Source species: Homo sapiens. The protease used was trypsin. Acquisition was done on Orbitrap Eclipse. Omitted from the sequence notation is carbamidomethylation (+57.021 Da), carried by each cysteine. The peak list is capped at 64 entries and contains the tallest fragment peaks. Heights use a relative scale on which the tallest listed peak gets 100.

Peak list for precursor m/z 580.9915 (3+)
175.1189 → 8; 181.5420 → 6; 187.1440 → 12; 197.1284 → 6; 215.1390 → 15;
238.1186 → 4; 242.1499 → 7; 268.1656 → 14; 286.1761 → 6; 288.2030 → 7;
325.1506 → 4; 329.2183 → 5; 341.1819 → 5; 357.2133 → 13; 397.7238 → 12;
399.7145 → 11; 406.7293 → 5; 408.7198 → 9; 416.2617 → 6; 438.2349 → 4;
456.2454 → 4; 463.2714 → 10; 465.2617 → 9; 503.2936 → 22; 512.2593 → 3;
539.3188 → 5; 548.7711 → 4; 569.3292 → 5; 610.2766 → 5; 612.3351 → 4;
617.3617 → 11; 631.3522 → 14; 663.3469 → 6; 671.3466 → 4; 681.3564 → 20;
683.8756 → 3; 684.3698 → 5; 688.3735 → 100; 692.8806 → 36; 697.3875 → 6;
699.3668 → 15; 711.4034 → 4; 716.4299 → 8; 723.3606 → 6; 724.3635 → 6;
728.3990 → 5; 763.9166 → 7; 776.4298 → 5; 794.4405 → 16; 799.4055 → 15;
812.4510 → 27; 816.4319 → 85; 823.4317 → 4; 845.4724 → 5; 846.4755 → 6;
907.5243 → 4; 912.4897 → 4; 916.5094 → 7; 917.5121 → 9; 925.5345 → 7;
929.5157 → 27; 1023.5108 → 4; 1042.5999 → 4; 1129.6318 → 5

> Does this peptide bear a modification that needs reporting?
No, nothing to report.

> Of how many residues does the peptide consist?
Number of residues: 17.

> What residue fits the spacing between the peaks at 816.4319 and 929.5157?
That is a gap of 113.0838, so it matches leucine or isoleucine (L/I) (residue mass 113.0841).

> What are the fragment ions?
y(1) +R (175.1189), y(2) +I (288.2030), y(3) +Q (416.2617), y(4) +S (503.2936), y(5) +Q (631.3522), y(6) +G (688.3735), y(7) +Q (816.4319), y(7)++ (408.7198), y(8) +L (929.5157), y(8)++ (465.2617), y(9) +L (1042.5999), y(10) +S (1129.6318), y(13)++ +PSA (692.8806), y(14)++ +A (728.3990), y(15)++ +A (763.9166), b(2) +LT (215.1390), b(3) +A (286.1761), b(4) +A (357.2133), b(7) +PSA (612.3351), b(8) +S (699.3668), b(9) +L (812.4510), b(10) +L (925.5345), y(6)-NH3 (671.3466), y(7)-NH3 (799.4055), y(7)-H2O++ (399.7145), y(8)-NH3 (912.4897), y(13)-H2O++ (683.8756), y(13)-NH3++ (684.3698), b(2)-H2O (197.1284), b(3)-H2O (268.1656), b(8)-H2O (681.3564), b(9)-H2O (794.4405), b(10)-H2O (907.5243), a(2) (187.1440), a(4) (329.2183), internal LQ (242.1499), internal TAAP (341.1819), internal PSASL (456.2454), internal PSASLL (569.3292)

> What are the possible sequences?
1) LTAAPSASLLQGQSQIR - 0.99

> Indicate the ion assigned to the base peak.
That's y(6) at m/z 688.3735, in other words the last 6 residues (GQSQIR), charge 1+.

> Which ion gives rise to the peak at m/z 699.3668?
You are looking at b(8) at m/z 699.3668, which corresponds to the first 8 residues (LTAAPSAS), charge 1+.